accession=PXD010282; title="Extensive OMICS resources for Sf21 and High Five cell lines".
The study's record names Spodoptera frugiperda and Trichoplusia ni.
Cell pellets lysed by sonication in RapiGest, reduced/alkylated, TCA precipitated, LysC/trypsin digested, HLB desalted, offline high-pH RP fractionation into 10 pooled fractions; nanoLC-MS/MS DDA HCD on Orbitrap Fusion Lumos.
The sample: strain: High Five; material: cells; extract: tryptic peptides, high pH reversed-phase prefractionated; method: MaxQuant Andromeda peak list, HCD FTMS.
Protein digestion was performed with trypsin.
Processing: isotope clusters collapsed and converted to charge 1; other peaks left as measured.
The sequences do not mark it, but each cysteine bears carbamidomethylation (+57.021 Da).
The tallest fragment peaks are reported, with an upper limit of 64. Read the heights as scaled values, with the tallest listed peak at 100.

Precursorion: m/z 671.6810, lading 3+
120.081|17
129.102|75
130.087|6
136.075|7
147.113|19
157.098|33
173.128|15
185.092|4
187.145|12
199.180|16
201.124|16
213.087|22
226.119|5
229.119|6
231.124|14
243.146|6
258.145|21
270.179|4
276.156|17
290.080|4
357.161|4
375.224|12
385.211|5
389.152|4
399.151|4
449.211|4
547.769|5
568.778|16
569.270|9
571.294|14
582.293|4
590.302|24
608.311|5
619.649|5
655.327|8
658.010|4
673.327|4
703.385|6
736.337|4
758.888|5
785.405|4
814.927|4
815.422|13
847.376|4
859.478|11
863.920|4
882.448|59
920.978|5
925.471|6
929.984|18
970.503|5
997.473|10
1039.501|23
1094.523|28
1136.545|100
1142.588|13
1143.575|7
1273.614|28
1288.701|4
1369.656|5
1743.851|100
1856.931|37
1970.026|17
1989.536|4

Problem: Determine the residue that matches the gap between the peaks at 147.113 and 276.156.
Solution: Gap: 129.043 | Match: glutamate (E) | Residue mass: 129.043

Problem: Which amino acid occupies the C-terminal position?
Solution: K = lysine.

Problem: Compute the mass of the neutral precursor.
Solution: 2012.021 Da, from (m/z − 1.00728) × 3.

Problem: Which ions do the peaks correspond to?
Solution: 147.113 y1 | 276.156 y2 | 375.224 y3 | 1039.501 y9 | 1136.545 y10 | 568.778 y10++ | 1273.614 y11 | 814.927 y14++ | 1743.851 y15 | 1856.931 y16 | 619.649 y16+++ | 157.098 b1 | 270.179 b2 | 385.211 b3 | 130.087 y1-NH3 | 258.145 y2-H2O | 863.920 y15-NH3++ | 859.478 b7-H2O | 1142.588 b10-H2O | 1143.575 b10-NH3 | 673.327 b12-NH3++ | 129.102 a1 | 173.128 int(SL-CO) | 185.092 int(PD-CO) | 201.124 int(SL) | 213.087 int(PD) | 229.119 int(ID) | 243.146 int(NK) | 399.151 int(PDAD) | 136.075 imm Y

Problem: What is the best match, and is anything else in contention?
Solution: [+43.0058]-IIDINKHPDADSLYVEK
Confidence: fairly high
Alternative assignments: none